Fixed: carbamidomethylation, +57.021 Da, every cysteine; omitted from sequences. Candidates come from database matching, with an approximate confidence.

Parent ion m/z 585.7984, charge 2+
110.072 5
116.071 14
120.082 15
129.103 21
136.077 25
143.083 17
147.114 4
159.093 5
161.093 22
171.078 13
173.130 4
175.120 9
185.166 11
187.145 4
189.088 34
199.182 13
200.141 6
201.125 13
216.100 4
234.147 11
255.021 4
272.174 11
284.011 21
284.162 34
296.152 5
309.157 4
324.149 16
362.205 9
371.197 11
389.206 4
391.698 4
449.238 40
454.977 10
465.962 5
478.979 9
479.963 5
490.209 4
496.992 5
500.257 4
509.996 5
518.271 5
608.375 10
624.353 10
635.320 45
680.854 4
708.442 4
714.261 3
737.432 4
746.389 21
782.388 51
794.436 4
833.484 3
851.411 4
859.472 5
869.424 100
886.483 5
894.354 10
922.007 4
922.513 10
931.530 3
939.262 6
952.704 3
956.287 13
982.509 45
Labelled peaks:
y1+ 147.114
y2+ 234.147
y3+ 362.205
y4+ 449.238
y5+ 635.320
y6+ 782.388
y6++ 391.698
y7+ 869.424
y8+ 982.509
b2+ 189.088
b4+ 389.206
y1-H2O+ 129.103
y5-H2O++ 309.157
y7-H2O+ 851.411
b2-H2O+ 171.078
b3-H2O+ 284.162
b4-H2O+ 371.197
a2+ 161.093
internal LS-CO 173.130
internal LS 201.125
internal SQ 216.100
F immonium 120.082
W immonium 159.093
Candidate: STLSFWSQSK (99%)
Monoisotopic mass: 1169.5717 Da
Error: +9.0 ppm
Source protein: Protein tyrosine phosphatase domain-containing protein 1 (PTPDC1, A2A3K4)
Location: 451-460
Organism: Homo sapiens

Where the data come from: Species of origin: Homo sapiens. Proteolysis was carried out with trypsin. Fragmentation type: HCD.